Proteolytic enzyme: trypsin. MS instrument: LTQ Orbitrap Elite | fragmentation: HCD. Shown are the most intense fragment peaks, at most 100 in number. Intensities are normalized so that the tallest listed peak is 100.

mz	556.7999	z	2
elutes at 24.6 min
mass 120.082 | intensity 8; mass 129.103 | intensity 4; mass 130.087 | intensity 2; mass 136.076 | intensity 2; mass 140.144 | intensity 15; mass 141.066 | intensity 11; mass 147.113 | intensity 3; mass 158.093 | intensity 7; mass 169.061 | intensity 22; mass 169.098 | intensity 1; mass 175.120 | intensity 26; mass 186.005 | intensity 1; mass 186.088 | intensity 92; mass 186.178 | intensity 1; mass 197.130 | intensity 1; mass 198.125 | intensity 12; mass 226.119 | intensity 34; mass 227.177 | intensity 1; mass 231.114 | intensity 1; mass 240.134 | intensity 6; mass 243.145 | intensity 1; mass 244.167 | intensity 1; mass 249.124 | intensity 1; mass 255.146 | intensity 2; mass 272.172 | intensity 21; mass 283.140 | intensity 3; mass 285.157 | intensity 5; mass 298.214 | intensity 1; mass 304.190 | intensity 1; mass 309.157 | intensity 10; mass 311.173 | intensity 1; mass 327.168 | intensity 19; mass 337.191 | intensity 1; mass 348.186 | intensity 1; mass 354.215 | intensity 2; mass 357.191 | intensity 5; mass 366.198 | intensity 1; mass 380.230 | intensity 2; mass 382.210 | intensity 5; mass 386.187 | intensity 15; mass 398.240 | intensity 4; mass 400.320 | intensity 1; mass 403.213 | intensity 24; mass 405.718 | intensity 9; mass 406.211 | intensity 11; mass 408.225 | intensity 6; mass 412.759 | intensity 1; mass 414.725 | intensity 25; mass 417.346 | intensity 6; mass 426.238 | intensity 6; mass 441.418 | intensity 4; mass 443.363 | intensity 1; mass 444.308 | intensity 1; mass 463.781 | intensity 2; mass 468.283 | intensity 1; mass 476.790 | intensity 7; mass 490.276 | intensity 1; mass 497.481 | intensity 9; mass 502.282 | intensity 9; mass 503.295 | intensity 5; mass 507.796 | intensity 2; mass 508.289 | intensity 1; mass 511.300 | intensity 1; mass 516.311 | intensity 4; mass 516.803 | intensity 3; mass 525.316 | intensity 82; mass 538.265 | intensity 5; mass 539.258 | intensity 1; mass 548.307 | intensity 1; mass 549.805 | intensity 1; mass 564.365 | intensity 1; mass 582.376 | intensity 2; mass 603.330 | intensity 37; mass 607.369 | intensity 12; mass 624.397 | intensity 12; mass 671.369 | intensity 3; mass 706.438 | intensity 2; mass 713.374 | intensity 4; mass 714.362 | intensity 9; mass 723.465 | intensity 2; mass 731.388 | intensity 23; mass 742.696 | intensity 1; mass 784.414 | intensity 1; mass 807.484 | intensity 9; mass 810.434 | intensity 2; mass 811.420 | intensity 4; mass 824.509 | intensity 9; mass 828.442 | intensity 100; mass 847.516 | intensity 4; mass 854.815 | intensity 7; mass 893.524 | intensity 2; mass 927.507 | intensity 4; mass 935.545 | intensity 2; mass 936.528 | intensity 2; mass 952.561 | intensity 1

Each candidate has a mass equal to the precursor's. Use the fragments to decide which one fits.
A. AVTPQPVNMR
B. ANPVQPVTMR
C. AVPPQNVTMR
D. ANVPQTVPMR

It's D: ANVPQTVPMR.

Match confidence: 98%
What each peak is: 158.093 is a2, 169.061 is b2-NH3, 175.120 is y1, 186.088 is b2, 197.130 is VP internal, 198.125 is PQ-CO internal, 226.119 is PQ internal, 285.157 is b3, 309.157 is PQT-H2O internal, 311.173 is NVP internal, 327.168 is PQT internal, 354.215 is a4, 357.191 is y6-H2O^2+, 366.198 is y6^2+, 382.210 is b4, 386.187 is y3-NH3, 403.213 is y3, 405.718 is y7-H2O^2+, 406.211 is y7-NH3^2+, 414.725 is y7^2+, 426.238 is VPQT internal, 502.282 is y4, 603.330 is y5, 713.374 is y6-H2O, 714.362 is y6-NH3, 731.388 is y6, 810.434 is y7-H2O, 811.420 is y7-NH3, 828.442 is y7, 927.507 is y8